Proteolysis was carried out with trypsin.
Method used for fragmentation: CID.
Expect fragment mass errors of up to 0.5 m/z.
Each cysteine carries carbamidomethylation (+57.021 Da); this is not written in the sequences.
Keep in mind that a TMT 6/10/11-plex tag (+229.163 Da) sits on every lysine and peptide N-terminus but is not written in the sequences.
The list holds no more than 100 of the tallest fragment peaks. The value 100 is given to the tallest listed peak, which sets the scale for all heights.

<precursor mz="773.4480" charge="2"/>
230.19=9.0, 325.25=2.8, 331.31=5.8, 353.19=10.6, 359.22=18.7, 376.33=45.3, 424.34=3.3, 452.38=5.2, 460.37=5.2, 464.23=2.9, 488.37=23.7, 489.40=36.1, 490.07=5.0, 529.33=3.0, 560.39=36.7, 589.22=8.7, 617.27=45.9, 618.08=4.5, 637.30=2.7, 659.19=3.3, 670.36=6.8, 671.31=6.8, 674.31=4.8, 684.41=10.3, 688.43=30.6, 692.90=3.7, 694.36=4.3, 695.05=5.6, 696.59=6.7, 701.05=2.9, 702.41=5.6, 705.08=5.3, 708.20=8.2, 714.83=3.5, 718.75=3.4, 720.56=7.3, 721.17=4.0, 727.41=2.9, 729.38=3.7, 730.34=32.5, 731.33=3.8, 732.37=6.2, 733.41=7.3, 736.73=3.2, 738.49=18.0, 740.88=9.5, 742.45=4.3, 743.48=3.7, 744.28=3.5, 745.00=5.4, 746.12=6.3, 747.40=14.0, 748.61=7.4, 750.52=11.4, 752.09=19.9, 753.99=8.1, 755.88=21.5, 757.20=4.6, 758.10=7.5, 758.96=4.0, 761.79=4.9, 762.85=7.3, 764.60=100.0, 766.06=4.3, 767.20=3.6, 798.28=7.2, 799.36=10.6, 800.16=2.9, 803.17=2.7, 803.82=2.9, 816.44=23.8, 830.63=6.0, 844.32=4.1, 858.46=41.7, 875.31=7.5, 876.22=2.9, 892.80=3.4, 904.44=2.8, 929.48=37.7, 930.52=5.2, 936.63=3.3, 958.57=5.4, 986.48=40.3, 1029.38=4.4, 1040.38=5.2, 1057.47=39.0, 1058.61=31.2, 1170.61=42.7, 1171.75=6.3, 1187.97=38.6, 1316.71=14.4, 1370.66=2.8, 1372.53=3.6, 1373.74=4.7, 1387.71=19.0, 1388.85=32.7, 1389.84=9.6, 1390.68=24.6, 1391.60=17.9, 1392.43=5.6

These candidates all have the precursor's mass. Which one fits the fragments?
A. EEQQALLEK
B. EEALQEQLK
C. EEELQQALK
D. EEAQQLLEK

EEELQQALK, candidate C. For the b and y ions, the match counts are 11 for A, 13 for B, 16 for C and 9 for D.

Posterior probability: 0.99
Fragment ions: [(359.22, "b1"), (376.33, "y1"), (488.37, "b2"), (489.40, "y2"), (560.39, "y3"), (589.22, "a3"), (617.27, "b3"), (618.08, "b3 isotope"), (688.43, "y4"), (702.41, "a4"), (730.34, "b4"), (731.33, "b4 isotope"), (764.60, "p-H2O++"), (816.44, "y5"), (858.46, "b5"), (929.48, "y6"), (930.52, "y6 isotope"), (986.48, "b6"), (1057.47, "b7"), (1058.61, "y7"), (1170.61, "b8"), (1171.75, "b8 isotope")]